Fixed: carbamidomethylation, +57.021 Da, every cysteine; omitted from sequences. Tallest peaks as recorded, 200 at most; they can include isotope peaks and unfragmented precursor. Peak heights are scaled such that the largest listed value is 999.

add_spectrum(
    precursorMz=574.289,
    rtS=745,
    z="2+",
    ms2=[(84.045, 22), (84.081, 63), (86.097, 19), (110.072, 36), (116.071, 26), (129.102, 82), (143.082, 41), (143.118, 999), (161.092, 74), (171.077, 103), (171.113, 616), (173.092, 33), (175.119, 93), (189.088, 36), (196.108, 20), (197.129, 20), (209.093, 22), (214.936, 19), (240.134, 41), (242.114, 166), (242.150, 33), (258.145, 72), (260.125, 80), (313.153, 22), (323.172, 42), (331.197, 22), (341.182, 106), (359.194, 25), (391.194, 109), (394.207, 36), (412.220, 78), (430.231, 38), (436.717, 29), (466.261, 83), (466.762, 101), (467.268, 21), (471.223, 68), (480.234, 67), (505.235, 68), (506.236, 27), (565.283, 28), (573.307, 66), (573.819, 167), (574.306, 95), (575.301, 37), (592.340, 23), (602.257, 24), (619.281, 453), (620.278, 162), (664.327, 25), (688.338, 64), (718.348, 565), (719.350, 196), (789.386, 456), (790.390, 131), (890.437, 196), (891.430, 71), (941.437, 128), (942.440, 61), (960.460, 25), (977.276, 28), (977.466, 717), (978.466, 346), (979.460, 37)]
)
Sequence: AVSTAVNNSER
Confidence: almost certain
Elemental formula: C45H78N16O19
Bonds covered: 8 of 10
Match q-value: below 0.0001
Protein match: Vinculin (NEZAVI_LOCUS1049, A0A9P0GZY2)
Taxon: Nezara viridula
Residues the ladder does not order: A1-V2, S9-E10
Fragment annotation:
m/z 84.045: immonium E-18
m/z 143.118: a2
m/z 161.092: internal ST-28
m/z 171.077: internal ST-18
m/z 171.113: b2
m/z 173.092: internal TA
m/z 175.119: y1
m/z 189.088: internal ST
m/z 240.134: b3-18
m/z 242.114: internal STA-18
m/z 258.145: b3
m/z 260.125: internal STA
m/z 331.197: a4
m/z 341.182: b4-18
m/z 359.194: b4
m/z 391.194: y3
m/z 412.220: b5-18
m/z 430.231: b5
m/z 436.717: y8-18^2
m/z 480.234: y9-18^2
m/z 505.235: y4
m/z 506.236: y4 iso1
m/z 565.283: precursor-18^2
m/z 602.257: y5-17
m/z 619.281: y5
m/z 718.348: y6
m/z 719.350: y6 iso1
m/z 789.386: y7
m/z 790.390: y7 iso1
m/z 890.437: y8
m/z 977.466: y9
m/z 978.466: y9 iso1

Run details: The sample material stems from Nezara viridula. Conditions of this sample: material: salivary glands; sex and stage: mature female; extract: soluble protein extract, trypsin digest. Digestion was done with trypsin. Which instrument? Q Exactive Plus.